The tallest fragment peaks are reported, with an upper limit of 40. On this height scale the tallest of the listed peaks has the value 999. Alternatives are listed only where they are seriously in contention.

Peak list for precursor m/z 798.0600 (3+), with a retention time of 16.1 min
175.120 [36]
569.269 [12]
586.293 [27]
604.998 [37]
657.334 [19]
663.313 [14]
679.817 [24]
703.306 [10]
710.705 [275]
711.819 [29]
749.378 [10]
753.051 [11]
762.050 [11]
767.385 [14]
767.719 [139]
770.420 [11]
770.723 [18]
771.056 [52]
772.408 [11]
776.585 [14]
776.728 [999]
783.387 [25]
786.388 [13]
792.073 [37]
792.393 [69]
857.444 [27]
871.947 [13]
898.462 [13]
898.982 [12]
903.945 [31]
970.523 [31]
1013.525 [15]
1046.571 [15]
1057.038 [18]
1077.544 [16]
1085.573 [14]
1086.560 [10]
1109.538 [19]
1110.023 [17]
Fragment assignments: 175.120 y1; 569.269 y5-NH3; 586.293 y5; 657.334 y6; 703.306 b12-NH3++; 710.705 y19+++; 711.819 b12++; 770.420 y7; 776.728 parent-CH4SO+++; 792.393 parent-NH3+++; 857.444 y8; 898.462 y16-NH3++; 903.945 b16++; 970.523 y9; 1013.525 y18-NH3++; 1057.038 y19-NH3++; 1085.573 y10; 1109.538 b20++
Best hit: M(ox)DSTENRSTIRDISLAPQGER (highly likely, 90%)
Calculated monoisotopic mass: 2391.1449 Da; Precursor error: +5.6 ppm; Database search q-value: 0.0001; Protein: Adenosylhomocysteinase (ahcY, A0A8S0W2Z2); Residues the ladder does not order: M1-D2, S3-R11, P17-E20

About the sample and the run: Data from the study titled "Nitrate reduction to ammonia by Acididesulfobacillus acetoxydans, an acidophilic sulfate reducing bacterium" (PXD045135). The sample was sourced from Acididesulfobacillus acetoxydans. Sample conditions: strain: DSM 29876; material: cells; medium: anoxic basal medium with glycerol and yeast extract; time: mid-exponential phase; treatment: sulfate as electron acceptor (20 mM sulfate). Proteins were cut into peptides with trypsin. Instrument: Orbitrap Exploris 480, HCD.